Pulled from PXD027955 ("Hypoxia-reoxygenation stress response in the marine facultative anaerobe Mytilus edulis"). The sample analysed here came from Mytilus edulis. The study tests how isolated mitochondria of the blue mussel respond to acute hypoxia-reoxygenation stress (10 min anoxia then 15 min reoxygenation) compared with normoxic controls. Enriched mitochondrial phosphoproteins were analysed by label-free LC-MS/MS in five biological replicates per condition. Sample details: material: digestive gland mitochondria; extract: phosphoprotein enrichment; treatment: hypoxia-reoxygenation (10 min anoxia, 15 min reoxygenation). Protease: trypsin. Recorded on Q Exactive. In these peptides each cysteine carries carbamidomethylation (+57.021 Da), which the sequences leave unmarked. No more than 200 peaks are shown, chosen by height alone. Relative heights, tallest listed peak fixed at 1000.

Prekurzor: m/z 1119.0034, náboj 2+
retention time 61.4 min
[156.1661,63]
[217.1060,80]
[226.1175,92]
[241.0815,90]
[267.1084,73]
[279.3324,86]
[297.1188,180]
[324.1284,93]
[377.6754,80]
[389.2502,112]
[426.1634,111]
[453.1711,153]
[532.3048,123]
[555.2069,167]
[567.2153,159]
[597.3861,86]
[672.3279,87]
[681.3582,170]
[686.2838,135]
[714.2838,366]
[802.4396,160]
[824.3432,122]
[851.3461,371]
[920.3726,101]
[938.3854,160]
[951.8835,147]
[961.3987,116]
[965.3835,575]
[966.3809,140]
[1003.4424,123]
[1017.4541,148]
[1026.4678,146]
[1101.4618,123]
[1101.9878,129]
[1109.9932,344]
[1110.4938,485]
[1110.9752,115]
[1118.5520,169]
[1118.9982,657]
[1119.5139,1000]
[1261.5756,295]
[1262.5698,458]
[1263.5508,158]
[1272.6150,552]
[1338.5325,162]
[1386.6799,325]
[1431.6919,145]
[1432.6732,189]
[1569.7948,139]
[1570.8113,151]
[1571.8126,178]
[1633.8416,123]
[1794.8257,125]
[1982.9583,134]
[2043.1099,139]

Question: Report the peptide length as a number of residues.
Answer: It has 19 residues.

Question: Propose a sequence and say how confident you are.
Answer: GEHENFHNPFEHTETNIGK
Conf.: 99%

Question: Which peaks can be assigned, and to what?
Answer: internal EH (267.11); b3 (324.13); b4 (453.17); y5 (532.30); b5 (567.22); a6 (686.28); b6 (714.28); b7 (851.35); b16-18^2 (951.88); b8 (965.38); b8+i (966.38); b17^2 (1017.45); precursor-18^2 (1109.99); precursor-18^2+i (1110.49); precursor^2 (1119.00); y11 (1272.62); b11 (1338.53); y12 (1386.68)

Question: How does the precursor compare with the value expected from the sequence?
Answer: m/z calculated: 1119.0040. Resulting error: -0.5 ppm.

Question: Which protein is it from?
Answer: SLC7A8 (MEDL_2940, A0A8S3PUT1), residues 210 to 228.